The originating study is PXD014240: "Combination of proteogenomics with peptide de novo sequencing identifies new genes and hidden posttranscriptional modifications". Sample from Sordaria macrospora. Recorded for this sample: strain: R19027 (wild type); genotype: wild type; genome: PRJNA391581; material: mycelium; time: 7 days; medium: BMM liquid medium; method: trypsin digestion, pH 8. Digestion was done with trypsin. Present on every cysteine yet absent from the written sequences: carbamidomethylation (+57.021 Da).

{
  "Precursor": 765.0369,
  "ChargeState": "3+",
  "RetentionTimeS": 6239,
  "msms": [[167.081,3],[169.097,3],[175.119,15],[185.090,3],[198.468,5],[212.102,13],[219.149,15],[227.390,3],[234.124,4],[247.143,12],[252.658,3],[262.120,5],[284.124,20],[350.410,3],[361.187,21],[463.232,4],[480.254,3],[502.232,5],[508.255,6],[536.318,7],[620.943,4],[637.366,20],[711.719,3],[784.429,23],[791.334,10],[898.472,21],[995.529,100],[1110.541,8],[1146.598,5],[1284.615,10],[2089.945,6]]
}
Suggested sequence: VFNFPADFASSDPNFTTLFR, probability 99%
Molecular formula: C108H149N25O31 | Error: +1.6 ppm | Backbone bonds with an ion: 10 of 19 | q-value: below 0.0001 | From protein: SHSP domain-containing protein (SMACR_05679, A0A8S8ZEY1) | Neutral mass: 2292.089 Da
Annotated peaks:
internal-PA: 169.097
y(1): 175.119
internal-PN: 212.102
a(2): 219.149
internal-FN-CO: 234.124
b(2): 247.143
internal-FN: 262.120
internal-PAD: 284.124
b(3): 361.187
internal-PADFA: 502.232
b(4): 508.255
y(4): 536.318
y(5): 637.366
y(6): 784.429
y(7): 898.472
y(8): 995.529
y(11): 1284.615